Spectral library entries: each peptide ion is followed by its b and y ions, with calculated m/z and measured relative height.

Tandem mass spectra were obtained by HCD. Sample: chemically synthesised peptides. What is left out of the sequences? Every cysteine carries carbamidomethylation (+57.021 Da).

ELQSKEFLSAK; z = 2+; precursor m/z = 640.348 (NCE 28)
[147.113,37] = y1,[218.150,32] = y2,[243.134,21] = b2,[305.182,48] = y3,[371.193,18] = b3,[418.266,12] = y4,[455.256,4] = y8++,[458.225,9] = b4,[519.285,69] = y9++,[531.777,3] = b9++
[565.334,19] = y5,[575.827,62] = y10++,[586.320,3] = b5,[694.377,50] = y6,[715.362,13] = b6,[822.472,31] = y7,[862.430,11] = b7,[909.504,100] = y8,[975.515,16] = b8,[1037.563,52] = y9
[1062.547,8] = b9,[1133.584,9] = b10

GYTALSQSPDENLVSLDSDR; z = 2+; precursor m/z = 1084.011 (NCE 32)
[175.119,31] = y1,[221.092,21] = b2,[322.140,34] = b3,[377.178,43] = y3,[393.177,31] = b4,[492.205,41] = y4,[506.261,8] = b5,[593.293,19] = b6,[605.289,17] = y5,[692.321,100] = y6
[791.389,41] = y7,[808.384,18] = b8,[904.473,10] = y8,[905.436,5] = b9,[1018.516,21] = y9,[1147.559,23] = y10,[1359.639,93] = y12,[1446.671,69] = y13,[1574.729,18] = y14,[1661.761,20] = y15

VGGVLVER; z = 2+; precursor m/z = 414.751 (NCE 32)
[157.097,16] = b2,[175.119,25] = y1,[214.119,22] = b3,[304.162,5] = y2,[313.187,3] = b4,[403.230,16] = y3,[426.271,3] = b5,[516.314,44] = y4,[615.382,6] = y5,[672.404,30] = y6
[729.425,100] = y7

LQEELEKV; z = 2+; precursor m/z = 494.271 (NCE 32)
[118.086,34] = y1,[242.150,67] = b2,[246.181,71] = y2,[375.224,30] = y3,[437.729,7] = y7++,[488.308,21] = y4,[500.235,11] = b4,[613.319,2] = b5,[617.350,25] = y5,[746.393,100] = y6
[874.452,30] = y7

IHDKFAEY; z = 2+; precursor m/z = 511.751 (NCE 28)
[182.081,32] = y1,[251.150,27] = b2,[311.124,3] = y2,[356.692,4] = b6++,[366.177,4] = b3,[421.214,14] = b7++,[455.209,100] = y7++,[529.229,1] = y4,[641.341,4] = b5,[657.324,4] = y5
[712.378,9] = b6,[772.351,32] = y6,[841.420,13] = b7,[909.410,8] = y7

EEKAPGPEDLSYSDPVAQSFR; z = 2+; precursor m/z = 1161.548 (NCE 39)
[175.119,7] = y1,[259.092,2] = b2,[322.187,3] = y2,[387.187,1] = b3,[409.219,5] = y3,[458.225,12] = b4,[537.278,4] = y4,[608.315,7] = y5,[804.436,100] = y7,[919.463,3] = y8
[932.939,2] = y17++,[1006.495,8] = y9,[1169.559,7] = y10,[1256.591,13] = y11,[1369.675,8] = y12,[1484.702,4] = y13,[1613.744,2] = y14,[1710.797,2] = y15,[1767.818,3] = y16,[1864.871,3] = y17

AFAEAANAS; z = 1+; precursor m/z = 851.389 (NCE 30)
[219.113,84] = b2,[290.150,88] = b3,[291.130,13] = y3,[362.167,11] = y4,[419.193,100] = b4,[433.204,9] = y5,[490.230,94] = b5,[561.267,66] = b6,[675.310,29] = b7,[746.347,60] = b8

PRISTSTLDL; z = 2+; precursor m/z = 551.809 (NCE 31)
[132.102,36] = y1,[247.129,68] = y2,[254.161,9] = b2,[360.213,3] = y3,[372.206,4] = b7++,[454.277,6] = b4,[486.261,16] = b9++,[555.325,18] = b5,[642.357,25] = b6,[743.405,100] = b7
[856.489,66] = b8,[971.516,77] = b9

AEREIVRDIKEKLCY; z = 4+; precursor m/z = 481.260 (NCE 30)
[182.081,9] = y1,[342.112,3] = y2,[420.718,6] = y6++,[427.746,2] = b7++,[447.249,2] = b11+++,[477.260,34] = y7++,[485.259,100] = b8++,[489.947,2] = b12+++,[527.642,5] = b13+++,[541.801,6] = b9++
[580.986,19] = b14+++,[583.291,2] = y4,[605.849,3] = b10++,[617.665,2] = y14+++,[712.333,9] = y5,[734.418,1] = b12++,[840.428,3] = y6

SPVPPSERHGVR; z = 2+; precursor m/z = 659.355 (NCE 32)
[175.119,34] = y1,[185.092,19] = b2,[284.160,13] = b3,[331.209,4] = y3,[468.268,12] = y4,[517.778,100] = y9++,[567.312,14] = y10++,[572.299,6] = b11++,[615.839,6] = y11++,[624.369,7] = y5
[694.341,6] = b7,[937.496,8] = y8,[987.501,4] = b9,[1034.549,23] = y9,[1133.617,5] = y10,[1143.591,15] = b11

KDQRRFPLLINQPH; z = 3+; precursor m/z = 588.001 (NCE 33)
[156.077,73] = y1,[244.129,3] = b2,[253.130,81] = y2,[342.699,6] = b5++,[361.203,1] = y6++,[416.233,3] = b6++,[495.231,5] = y4,[521.301,10] = b8++,[528.289,2] = b4,[577.843,42] = b9++
[608.315,3] = y5,[617.856,2] = y10++,[634.385,55] = b10++,[684.390,1] = b5,[691.407,100] = b11++,[721.399,5] = y6,[755.436,82] = b12++,[759.936,5] = y12++,[803.962,2] = b13++,[931.536,1] = y8

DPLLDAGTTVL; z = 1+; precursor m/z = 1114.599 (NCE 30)
[213.087,15] = b2,[326.171,100] = b3,[439.255,75] = b4,[554.282,55] = b5,[625.319,62] = b6,[682.341,43] = b7,[783.388,21] = b8,[884.436,17] = b9